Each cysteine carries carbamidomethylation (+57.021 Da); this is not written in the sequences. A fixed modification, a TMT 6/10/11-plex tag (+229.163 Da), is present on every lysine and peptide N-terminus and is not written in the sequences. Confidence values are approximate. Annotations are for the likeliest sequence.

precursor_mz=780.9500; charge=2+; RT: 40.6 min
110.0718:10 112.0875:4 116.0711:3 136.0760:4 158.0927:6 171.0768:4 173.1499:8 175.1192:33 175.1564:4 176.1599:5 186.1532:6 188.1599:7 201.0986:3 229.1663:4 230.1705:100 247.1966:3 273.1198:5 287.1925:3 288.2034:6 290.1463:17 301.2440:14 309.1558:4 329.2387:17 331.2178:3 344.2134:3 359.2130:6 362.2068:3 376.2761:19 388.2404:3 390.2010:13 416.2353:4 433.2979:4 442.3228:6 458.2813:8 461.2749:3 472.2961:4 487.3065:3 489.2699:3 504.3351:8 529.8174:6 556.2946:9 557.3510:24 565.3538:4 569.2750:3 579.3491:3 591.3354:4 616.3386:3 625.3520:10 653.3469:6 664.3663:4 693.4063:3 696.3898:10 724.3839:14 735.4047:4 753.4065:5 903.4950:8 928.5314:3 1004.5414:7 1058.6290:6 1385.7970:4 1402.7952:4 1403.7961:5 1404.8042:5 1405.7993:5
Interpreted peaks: 230.1705 (cleaved tag) | 301.2440 (a1) | 329.2387 (b1) | 376.2761 (y1) | 442.3228 (b2) | 487.3065 (y2-NH3) | 504.3351 (y2) | 557.3510 (b3) | 664.3663 (y3) | 735.4047 (y4) | 903.4950 (y6) | 1004.5414 (y7)
Best match: VLDTPAACQK
Estimated confidence: 99%
Calculated mass: 1559.8747 Da
Precursor error: +6.9 ppm
Backbone bonds with an ion: 8 of 9
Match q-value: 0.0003
Protein match: Titin (Ttn, A2ASS6)
Stretches of unproven order: P5-A6

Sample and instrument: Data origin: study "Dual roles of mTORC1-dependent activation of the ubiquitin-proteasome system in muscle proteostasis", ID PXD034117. Biological source: Mus musculus. Sample details: material: skeletal muscle. Proteolytic enzyme: trypsin. Spectra from Q Exactive HF.